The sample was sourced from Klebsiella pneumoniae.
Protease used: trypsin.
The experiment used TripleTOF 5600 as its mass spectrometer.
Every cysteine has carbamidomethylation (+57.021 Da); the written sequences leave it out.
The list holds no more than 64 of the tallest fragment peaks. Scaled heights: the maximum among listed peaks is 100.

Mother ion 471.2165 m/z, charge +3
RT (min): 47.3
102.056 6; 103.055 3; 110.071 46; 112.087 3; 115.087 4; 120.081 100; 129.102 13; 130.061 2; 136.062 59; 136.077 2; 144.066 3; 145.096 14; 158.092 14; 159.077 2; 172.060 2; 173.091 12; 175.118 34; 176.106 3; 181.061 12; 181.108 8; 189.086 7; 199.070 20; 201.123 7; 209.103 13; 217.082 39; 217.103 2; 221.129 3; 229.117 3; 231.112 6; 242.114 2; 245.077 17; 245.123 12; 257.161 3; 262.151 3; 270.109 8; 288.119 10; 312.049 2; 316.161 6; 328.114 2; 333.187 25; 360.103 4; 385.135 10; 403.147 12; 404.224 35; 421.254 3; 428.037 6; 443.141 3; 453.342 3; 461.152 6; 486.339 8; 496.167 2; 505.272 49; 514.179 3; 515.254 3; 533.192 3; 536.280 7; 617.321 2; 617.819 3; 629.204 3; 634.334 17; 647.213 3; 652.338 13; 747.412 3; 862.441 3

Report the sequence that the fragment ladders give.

A precursor at m/z 471.2165 with charge 3+ means a neutral mass of 1410.628 Da.

The y ions, taken from the C-terminus, build up from water plus a proton (19.018):
y1 175.118: +156.100 = R
y2 262.151: +87.033 = S
y3 333.187: +71.036 = A
y4 404.224: +71.037 = A
y5 505.272: +101.048 = T
y6 652.338: +147.066 = F
End of the y ladder to MH+: 759.30 = an unassigned stretch

b series, N-terminal residue first, counted from a proton (1.007):
b2 245.077: +244.070 = a gap, perhaps D + E, or M(+15.99) + P
b3 360.103: +115.026 = D
b4 461.152: +101.049 = T
b 647.213: +186.061 = a gap, perhaps W, or A + D, or E + G

b 647.213 plus y 652.338 differs from the neutral mass plus two protons by 113.09 = L/I

Reading, N- to C-terminus: [gap 244.070]DT[gap 186.061]LFTAASR (unresolved stretches are given as masses). Mass does not tell L from I, so L stands for either.

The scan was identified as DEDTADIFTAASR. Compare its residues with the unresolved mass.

- DE: calculated 244.070, observed 244.070
- AD: calculated 186.064, observed 186.061
Peptide mass: 1410.626 Da (calculated).

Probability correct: 99%
Explained peaks: 175.118 y1, 262.151 y2, 333.187 y3, 404.224 y4, 505.272 y5, 652.338 y6, 245.077 b2, 360.103 b3, 461.152 b4, 647.213 b6, 158.092 y1-NH3, 245.123 y2-NH3, 316.161 y3-NH3, 634.334 y6-H2O, 747.412 y7-H2O, 862.441 y8-H2O, 443.141 b4-H2O, 514.179 b5-H2O, 629.204 b6-H2O, 217.082 a2, 145.096 TA-CO internal, 159.077 AS internal, 173.091 TA internal, 201.123 DI-CO internal, 229.117 DI internal, 270.109 DTA-H2O internal, 288.119 DTA internal, 403.147 DTAD internal, 102.056 Imm-E, 112.087 Imm-R-NH3, 120.081 Imm-F